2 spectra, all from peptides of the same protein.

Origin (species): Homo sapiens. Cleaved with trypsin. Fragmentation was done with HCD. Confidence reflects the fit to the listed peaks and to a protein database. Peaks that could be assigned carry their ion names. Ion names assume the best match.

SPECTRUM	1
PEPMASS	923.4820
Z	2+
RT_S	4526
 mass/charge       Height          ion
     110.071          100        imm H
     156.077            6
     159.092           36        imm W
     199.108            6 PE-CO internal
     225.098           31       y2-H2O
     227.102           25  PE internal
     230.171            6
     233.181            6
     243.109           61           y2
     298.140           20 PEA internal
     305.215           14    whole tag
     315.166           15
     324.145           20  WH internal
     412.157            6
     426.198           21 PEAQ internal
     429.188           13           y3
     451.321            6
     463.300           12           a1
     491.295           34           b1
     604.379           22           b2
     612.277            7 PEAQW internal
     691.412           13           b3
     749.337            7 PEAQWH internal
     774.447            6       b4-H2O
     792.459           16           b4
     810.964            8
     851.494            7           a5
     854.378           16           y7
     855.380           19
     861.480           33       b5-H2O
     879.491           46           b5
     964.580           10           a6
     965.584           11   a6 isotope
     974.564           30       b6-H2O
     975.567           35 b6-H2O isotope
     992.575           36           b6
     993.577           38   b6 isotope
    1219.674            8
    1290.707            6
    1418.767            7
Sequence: (tmtpro)-WLSTSIPEAQWHS
Posterior probability: 0.90

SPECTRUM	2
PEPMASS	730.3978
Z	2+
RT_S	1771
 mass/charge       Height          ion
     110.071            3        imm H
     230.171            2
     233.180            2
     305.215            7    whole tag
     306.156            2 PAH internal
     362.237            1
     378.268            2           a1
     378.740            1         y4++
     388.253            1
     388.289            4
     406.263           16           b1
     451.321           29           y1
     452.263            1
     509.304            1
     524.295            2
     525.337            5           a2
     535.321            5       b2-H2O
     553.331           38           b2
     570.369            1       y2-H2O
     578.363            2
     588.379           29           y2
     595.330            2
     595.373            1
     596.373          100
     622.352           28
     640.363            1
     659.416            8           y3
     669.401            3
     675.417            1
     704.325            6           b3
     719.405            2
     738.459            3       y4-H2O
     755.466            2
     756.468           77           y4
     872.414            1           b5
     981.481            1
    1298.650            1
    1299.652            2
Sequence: (tmtpro)-TFC(triox)PAHK(tmtpro)
Posterior probability: 0.90

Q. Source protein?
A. Fatty acid synthase (FASN, P49327).